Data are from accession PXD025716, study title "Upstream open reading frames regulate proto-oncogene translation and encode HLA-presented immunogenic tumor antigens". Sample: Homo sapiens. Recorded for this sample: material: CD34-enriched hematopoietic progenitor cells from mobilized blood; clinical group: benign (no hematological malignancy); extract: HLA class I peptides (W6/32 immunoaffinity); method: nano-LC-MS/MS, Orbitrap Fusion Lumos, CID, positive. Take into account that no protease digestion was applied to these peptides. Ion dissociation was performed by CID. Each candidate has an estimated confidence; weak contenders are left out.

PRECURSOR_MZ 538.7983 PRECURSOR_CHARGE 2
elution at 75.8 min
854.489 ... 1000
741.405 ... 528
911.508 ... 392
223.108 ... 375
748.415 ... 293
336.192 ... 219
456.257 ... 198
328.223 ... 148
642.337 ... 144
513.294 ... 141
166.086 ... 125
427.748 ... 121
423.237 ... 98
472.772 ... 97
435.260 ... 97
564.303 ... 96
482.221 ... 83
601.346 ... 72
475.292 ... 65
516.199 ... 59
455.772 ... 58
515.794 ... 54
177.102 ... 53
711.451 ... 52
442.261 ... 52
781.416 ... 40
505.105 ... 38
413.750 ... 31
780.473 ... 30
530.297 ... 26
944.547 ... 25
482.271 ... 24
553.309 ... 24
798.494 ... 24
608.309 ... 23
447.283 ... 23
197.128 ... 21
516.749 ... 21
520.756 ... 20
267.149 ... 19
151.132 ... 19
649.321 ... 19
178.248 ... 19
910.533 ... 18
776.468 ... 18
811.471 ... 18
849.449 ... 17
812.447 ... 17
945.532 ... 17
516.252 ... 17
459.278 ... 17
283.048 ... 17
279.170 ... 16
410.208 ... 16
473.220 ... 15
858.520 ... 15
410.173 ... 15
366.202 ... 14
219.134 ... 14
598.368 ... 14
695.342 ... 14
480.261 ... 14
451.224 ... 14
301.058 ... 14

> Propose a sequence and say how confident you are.
  ARWVEVLGF [99%]

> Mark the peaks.
166.086 y1+, 223.108 y2+, 336.192 y3+, 427.748 b7++, 435.260 y4+, 456.257 b8++, 513.294 b4+, 564.303 y5+, 642.337 b5+, 741.405 b6+, 849.449 y7+, 854.489 b7+, 911.508 b8+

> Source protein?
NACHT, LRR and PYD domains-containing protein 1 (NLRP1, Q9C000), residues 473 to 481.

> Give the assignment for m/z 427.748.
The ion b7++ accounts for m/z 427.748: the first 7 residues (ARWVEVL), charge 2+.